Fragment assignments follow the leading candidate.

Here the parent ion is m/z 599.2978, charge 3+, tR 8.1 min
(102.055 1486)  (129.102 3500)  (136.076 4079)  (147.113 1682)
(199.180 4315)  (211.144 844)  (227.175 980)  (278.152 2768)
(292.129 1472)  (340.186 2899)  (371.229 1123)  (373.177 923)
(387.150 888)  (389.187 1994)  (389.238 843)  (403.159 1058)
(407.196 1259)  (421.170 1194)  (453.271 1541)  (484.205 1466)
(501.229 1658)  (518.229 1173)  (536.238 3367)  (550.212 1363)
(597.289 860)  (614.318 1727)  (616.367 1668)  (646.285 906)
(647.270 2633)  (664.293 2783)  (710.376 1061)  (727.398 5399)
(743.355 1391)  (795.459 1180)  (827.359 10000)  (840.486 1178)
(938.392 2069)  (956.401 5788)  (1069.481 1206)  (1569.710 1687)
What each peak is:
mz,ion
102.06,immonium E
129.10,y1-H2O
136.08,immonium Y
147.11,y1
199.18,a2
227.18,b2
278.15,y2
292.13,int(YQ)
371.23,int(IKE)
387.15,int(QEE)
389.19,y3-H2O
403.16,int(EYQ-H2O)
407.20,y3
421.17,int(EYQ)
501.23,int(KEDQ)
518.23,y4-H2O
536.24,y4
550.21,int(EYQE)
646.29,y5-H2O
647.27,y5-NH3
664.29,y5
710.38,b6-NH3
727.40,b6
827.36,y6
840.49,b7
938.39,y7-H2O
956.40,y7
1069.48,y8
1569.71,y12
Best match: LIKEDQLEYQEEMK (confidence 0.55); or LIKEDQIEYQEEMK (confidence 0.45)

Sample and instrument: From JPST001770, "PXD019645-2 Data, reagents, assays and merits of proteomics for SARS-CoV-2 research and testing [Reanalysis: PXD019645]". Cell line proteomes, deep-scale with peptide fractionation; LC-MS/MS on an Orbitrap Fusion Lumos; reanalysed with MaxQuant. Protease used: trypsin. What were the spectra measured on? Orbitrap Fusion Lumos.